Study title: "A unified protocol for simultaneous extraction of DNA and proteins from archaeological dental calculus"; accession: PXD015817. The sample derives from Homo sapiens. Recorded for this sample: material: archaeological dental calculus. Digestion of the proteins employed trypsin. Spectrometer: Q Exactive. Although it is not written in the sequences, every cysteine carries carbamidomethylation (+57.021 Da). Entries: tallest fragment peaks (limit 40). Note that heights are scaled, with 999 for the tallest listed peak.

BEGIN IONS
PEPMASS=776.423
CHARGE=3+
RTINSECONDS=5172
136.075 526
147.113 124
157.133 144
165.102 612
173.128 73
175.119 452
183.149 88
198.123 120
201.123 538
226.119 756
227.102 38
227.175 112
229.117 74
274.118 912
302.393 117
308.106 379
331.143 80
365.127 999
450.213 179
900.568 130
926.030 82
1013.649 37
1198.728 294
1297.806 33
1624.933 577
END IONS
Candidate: FCGLPQPETVGQLGTVLRNLK, strong
PTMs: only the fixed ones; Molecular formula: C103H171N29O30S; Monoisotopic mass: 2326.2467 Da; Explained intensity: 35%; Cleavages seen: 8 of 20; Protein: Myeloperoxidase (MPO, P05164); Taxon: Homo sapiens; Measured neutral mass: 2326.247 Da; Order not fixed by the main ion series: F1-C2, L4-Q6, P7-T9, G11-Q12, G14-L20
Fragment ions:
147.113 y1
308.106 b2
331.143 int CGL
365.127 b3
900.568 y8
1013.649 y9
1198.728 y11
1297.806 y12
1624.933 y15